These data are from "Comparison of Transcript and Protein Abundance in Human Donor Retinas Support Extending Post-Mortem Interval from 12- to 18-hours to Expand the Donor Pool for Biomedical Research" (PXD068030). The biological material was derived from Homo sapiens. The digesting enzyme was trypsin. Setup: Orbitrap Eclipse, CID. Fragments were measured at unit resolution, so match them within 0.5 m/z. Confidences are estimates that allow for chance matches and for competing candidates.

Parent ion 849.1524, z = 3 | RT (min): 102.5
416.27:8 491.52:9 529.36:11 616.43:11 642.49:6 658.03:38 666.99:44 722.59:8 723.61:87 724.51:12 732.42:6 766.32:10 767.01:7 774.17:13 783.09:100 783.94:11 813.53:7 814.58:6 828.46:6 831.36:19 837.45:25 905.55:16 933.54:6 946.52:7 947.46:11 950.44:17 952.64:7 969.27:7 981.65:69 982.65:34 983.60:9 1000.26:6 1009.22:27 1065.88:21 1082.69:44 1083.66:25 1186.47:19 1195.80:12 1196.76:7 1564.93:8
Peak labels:
y3 +QIR 416.27
y4 +L 529.36
y5 +L 642.49
y8 +PEL 981.65
y8 2+ 491.52
y9 +T 1082.69
y10 +L 1195.80
b7 946.52
b13 1564.93
b13 2+ 783.09
b14 2+ +P 831.36
b16 2+ +EL 952.64
b17 2+ +L 1009.22
b18 2+ +L 1065.88
b20 2+ +QI 1186.47
b10-H2O 2+ 616.43
b11-H2O 2+ 666.99
b12-H2O 2+ 723.61
b13-H2O 2+ 774.17
b17-H2O 2+ 1000.26
y8 isotope 982.65
y9 isotope 1083.66
y10 isotope 1196.76
Ranking: {"(tmtpro)-LGSLGDVDSTTLTPELLLQIR": 0.90}
Mods: a TMTpro tag on the N-terminus
Molecular formula: C106[13C]7H194N26[15N]2O37
Theoretical neutral mass: 2544.4335 Da
Precursor mass error: +0.7 ppm
Share of listed intensity explained: 75%
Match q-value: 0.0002
Species: Homo sapiens